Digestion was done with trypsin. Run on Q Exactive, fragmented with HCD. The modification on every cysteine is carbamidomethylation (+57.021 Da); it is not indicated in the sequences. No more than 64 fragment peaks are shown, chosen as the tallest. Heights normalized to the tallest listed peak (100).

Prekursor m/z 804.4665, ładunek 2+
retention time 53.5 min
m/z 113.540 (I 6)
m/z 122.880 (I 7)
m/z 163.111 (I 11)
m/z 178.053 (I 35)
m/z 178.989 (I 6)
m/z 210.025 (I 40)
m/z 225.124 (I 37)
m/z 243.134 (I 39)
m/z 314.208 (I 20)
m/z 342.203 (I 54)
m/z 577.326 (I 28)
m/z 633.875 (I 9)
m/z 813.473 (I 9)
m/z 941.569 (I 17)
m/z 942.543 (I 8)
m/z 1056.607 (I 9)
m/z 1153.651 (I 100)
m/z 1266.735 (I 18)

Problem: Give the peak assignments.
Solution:
813.473: y6
941.569: y7
1056.607: y8
1153.651: y9
577.326: y9^2
1266.735: y10
633.875: y10^2
243.134: b2
342.203: b3
942.543: b8
225.124: b2-H2O
314.208: a3

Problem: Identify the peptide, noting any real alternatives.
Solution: [Acetyl]-SLVIPDKFQHILR, probability 99%

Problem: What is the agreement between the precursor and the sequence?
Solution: The calculated m/z equals 804.4670; accordingly, the error equals -0.7 ppm.

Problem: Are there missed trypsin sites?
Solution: The count is 1, after K7.

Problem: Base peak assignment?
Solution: The peak at m/z 1153.651 belongs to y9, i.e. the last 9 residues (PDKFQHILR), charge 1+.